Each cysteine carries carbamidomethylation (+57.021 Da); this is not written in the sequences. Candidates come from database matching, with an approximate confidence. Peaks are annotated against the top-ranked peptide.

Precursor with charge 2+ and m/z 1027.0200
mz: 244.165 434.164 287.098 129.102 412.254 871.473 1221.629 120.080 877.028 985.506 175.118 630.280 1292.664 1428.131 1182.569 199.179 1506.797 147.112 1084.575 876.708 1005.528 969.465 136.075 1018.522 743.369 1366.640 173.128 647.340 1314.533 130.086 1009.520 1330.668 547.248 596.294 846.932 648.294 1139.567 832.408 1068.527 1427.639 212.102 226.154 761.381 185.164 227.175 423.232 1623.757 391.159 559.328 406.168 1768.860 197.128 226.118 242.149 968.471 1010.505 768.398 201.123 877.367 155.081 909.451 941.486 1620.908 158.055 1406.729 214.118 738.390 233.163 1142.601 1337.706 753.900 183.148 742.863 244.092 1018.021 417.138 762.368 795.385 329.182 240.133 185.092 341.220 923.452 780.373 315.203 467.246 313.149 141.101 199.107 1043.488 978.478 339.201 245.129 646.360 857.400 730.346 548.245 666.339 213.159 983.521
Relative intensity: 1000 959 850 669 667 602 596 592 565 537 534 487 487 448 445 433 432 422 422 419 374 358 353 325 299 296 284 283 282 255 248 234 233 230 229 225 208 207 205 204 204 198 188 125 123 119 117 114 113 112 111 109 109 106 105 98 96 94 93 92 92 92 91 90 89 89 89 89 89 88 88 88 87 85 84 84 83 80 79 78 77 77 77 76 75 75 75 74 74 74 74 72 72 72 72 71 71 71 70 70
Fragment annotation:
mz,ion
147.112,y1 +K
244.165,y2 +P
315.203,y3 +A
412.254,y4 +P
559.328,y5 +F
646.360,y6 +S
871.473,y8 +PQ
985.506,y9 +N
1084.575,y10 +V
1221.629,y11 +H
1292.664,y12 +A
1506.797,y14 +TL
753.900,y14^2
158.055,b1 +(+43.01)-N
287.098,b2 +E
434.164,b3 +F
547.248,b4 +I
648.294,b5 +T
761.381,b6 +L
832.408,b7 +A
969.465,b8 +H
1068.527,b9 +V
1182.569,b10 +N
129.102,y1-18
130.086,y1-17
226.154,y2-18
968.471,y9-17
417.138,b3-17
630.280,b5-18
743.369,b6-18
1623.757,b14-18
406.168,a3
1018.021,parent-18^2
1018.522,parent-17^2
212.102,int NP
214.118,int VN
226.118,int PQ
245.129,int FP
313.149,int PQS
423.232,int TLAH
120.080,immonium F
Candidate peptides:
#1 (+43.01)-NEFITLAHVNPQSFPAPK: 99%
Elemental formula: C94H141N25O27
Precursor mass error: -8.5 ppm
Bonds covered: 16 of 17
Stretches of unproven order: P11-Q12

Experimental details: Taxon: Homo sapiens. The sample: run type: fraction series; strain: HEK293; material: cells; dose: 1 mg peptide; fraction: 03. Enzymatic digestion was performed using trypsin. For these spectra the fragmentation method was HCD.